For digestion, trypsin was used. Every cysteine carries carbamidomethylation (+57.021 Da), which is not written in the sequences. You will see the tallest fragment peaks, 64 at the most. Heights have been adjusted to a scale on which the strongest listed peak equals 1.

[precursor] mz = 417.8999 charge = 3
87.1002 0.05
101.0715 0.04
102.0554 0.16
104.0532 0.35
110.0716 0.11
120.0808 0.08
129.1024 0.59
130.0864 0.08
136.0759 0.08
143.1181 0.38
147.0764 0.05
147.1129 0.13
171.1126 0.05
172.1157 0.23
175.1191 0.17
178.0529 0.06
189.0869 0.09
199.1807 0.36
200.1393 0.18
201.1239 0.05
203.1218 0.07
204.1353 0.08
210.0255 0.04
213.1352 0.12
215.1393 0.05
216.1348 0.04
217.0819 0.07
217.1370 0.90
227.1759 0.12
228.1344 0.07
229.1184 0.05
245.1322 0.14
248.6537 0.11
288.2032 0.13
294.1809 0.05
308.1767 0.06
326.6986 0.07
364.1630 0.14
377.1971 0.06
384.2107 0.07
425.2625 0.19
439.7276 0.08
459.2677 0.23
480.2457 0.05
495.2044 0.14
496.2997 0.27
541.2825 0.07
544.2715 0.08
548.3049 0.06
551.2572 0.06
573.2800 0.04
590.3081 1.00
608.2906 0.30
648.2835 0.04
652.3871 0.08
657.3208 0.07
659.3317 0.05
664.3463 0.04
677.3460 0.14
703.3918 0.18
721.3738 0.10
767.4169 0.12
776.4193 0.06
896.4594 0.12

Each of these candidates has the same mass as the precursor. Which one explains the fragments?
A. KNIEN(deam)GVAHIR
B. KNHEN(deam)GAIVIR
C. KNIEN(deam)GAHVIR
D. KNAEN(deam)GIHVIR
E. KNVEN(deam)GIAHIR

Candidate A. Matches among the b and y ions: 12 for A, 2 for B, 8 for C, 2 for D and 6 for E.

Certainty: confident
Fragment annotation: 102.0554 imm E, 110.0716 imm H, 175.1191 y1, 213.1352 y3++, 248.6537 y4++, 288.2032 y2, 326.6986 y6++, 384.2107 y7++, 425.2625 y3, 439.7276 y8-H2O++, 496.2997 y4, 652.3871 y6, 657.3208 b6, 767.4169 y7, 896.4594 y8